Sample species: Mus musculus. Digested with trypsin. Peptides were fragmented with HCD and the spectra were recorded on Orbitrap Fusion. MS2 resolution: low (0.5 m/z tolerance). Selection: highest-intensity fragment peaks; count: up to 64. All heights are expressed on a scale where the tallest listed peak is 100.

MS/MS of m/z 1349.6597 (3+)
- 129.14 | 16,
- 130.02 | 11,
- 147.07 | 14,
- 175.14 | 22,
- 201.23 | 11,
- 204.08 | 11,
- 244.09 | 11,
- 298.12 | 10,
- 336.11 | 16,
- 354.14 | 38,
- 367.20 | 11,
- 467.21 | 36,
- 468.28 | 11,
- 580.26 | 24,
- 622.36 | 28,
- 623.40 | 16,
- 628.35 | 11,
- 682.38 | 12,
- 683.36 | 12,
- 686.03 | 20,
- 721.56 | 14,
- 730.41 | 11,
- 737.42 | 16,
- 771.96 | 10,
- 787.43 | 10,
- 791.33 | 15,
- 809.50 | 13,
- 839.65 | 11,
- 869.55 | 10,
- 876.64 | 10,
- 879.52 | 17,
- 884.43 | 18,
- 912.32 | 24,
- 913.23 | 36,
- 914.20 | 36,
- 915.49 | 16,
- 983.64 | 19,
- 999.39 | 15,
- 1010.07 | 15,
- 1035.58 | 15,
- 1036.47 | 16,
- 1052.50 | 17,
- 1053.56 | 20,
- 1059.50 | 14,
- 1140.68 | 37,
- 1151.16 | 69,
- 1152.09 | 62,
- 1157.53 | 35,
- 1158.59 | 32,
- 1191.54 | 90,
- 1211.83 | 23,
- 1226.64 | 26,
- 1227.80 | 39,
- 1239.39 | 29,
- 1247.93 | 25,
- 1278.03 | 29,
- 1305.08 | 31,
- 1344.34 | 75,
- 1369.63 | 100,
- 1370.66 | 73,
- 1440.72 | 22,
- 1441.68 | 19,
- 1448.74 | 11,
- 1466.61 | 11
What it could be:
1. ESHLLNDEDLTQAKPIYGGWLLLAPDGTDFDNPVHR, fairly high
Mods: none
Precursor mass error: -5.9 ppm
Matched intensity: 44%
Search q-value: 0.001
Taxon: Mus musculus
Neutral mass: 4045.957 Da
Order not fixed by the main ion series: E1-H3, N6-D7, E8-D9, L10-A13, K14-G19, W20-L21, P25-D26, G27-T28, N32-H35
Fragment ions: y1 175.14, b3-H2O 336.11, b3 354.14, b4 467.21, b4 isotope 468.28, b5 580.26, y5 622.36, y6 737.42, b7-H2O 791.33, b7 809.50, y7 884.43, y17++ 983.64, y8 999.39, b9-NH3 1036.47, b9 1053.56, y10 1157.53, b21++ 1191.54, b22++ 1247.93, y12 1369.63, y12 isotope 1370.66, y13 1440.72, y13 isotope 1441.68, b13-H2O 1448.74, b13 1466.61